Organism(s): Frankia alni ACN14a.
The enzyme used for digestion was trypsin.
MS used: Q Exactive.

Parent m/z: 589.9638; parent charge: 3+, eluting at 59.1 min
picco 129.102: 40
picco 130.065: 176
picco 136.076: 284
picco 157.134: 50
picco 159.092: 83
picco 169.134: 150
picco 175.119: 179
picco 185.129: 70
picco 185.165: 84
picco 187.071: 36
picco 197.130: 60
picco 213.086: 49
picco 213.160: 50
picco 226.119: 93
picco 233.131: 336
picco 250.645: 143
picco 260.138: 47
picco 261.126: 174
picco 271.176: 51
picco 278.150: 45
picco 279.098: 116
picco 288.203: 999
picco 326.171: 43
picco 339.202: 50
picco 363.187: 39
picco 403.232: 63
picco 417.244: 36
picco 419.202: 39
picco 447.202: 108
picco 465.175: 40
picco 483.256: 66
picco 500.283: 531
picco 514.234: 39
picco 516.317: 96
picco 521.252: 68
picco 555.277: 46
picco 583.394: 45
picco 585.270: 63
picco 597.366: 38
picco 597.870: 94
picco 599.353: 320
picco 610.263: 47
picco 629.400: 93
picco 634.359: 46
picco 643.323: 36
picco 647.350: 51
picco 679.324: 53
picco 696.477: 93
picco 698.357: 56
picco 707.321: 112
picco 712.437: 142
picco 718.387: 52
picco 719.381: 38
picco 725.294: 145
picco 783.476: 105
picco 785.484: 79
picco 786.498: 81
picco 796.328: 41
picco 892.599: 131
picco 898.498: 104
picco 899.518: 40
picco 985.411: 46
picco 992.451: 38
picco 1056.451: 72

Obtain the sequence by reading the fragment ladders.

Precursor m/z 589.9638 at 3+ works out to 1766.870 Da neutral mass.

The y series is read from the C-terminus and starts from water plus a proton (19.018):
y1 175.119: +156.101 = R
y2 288.203: +113.084 = L/I
y3 403.232: +115.029 = D
y4 500.283: +97.051 = P
y5 599.353: +99.070 = V
y6 712.437: +113.084 = L/I
y7 783.476: +71.039 = A
y8 898.498: +115.022 = D
Whole peptide (MH+) minus the last y ion: 869.38 = a gap of unknown composition

b series, read from the N-terminus, beginning at a proton (1.007):
b2 261.126: +260.119 = a mass that would fit L/I + M(+15.99), or P + Y
b? 707.321: +446.195 = a gap of unknown composition
b? 985.411: +278.090 = a mass that would fit D + Y, or F + M, or M + M(+15.99)
b? 1056.451: +71.040 = A

Joining the ladders at b 707.321 and y 898.498: 163.07 = Y

These steps get as far as <260.119><446.195>YDALVPDLR, leaving the gaps open. L stands for leucine or isoleucine, which have the same mass.

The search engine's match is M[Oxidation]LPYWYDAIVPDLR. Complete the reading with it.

M[Oxidation]L weighs 260.119, for the gap of 260.119.
PYW weighs 446.195, for the gap of 446.195.
The peptide's calculated mass is 1766.870 Da.

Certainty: 99%
Ions assigned: y2 (288.20), y4 (500.28), a2 (233.13), y5 (599.35), imm Y (136.08), y1 (175.12), b2 (261.13), internal PYWYD (725.29), y4++ (250.65), y6 (712.44), internal YD (279.10), b5 (707.32), internal PYW (447.20), y7 (783.48), y8 (898.50), internal IV-CO (185.17), imm W (159.09), b8 (1056.45), internal AI (185.13), y4-NH3 (483.26), y3 (403.23), b2-CH4SO (197.13), a5 (679.32), y2-NH3 (271.18), internal AI-CO (157.13), internal IV (213.16), internal PD (213.09), internal PYWY (610.26), b7 (985.41), internal PDL (326.17), internal PYWYDA (796.33), internal WYD (465.18), b8-CH4SO (992.45), b5-CH4SO (643.32), internal DA (187.07)